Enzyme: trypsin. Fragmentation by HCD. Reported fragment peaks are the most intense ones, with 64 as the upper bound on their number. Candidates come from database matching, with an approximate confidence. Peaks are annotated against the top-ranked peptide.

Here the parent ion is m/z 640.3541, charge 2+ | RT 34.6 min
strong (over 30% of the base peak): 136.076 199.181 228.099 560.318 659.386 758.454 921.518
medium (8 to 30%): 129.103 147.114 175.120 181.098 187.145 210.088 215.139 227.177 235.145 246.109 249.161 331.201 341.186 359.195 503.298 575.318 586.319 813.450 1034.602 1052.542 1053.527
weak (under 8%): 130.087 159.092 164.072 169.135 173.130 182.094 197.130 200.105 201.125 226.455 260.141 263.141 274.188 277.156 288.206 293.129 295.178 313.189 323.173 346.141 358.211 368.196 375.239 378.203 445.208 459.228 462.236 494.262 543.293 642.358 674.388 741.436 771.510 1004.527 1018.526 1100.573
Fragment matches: 136.076 is Y immonium, 173.130 is internal TV-CO, 175.120 is y1, 187.145 is internal TL-CO, 197.130 is internal TL-H2O, 201.125 is internal TV, 215.139 is internal TL, 228.099 is b3-H2O, 235.145 is internal YV-CO, 246.109 is b3, 249.161 is internal LY-CO, 263.141 is internal YV, 274.188 is y2, 277.156 is internal LY, 331.201 is a4, 341.186 is b4-H2O, 358.211 is y3-NH3, 359.195 is b4, 375.239 is y3, 378.203 is internal TLY, 503.298 is y4, 543.293 is y5-NH3, 560.318 is y5, 642.358 is y6-NH3, 659.386 is y6, 758.454 is y7, 921.518 is y8, 1034.602 is y9
Peptide: GSTLYVVGQTVR, probability 99%
Modifications: none | Backbone bonds with an ion: 9 of 11 | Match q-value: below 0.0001 | Protein match: Dirigent protein (ver2, O80370) | Organism: Triticum aestivum | Observed mass: 1278.694 Da | Residues whose order the peaks leave open: G1-T3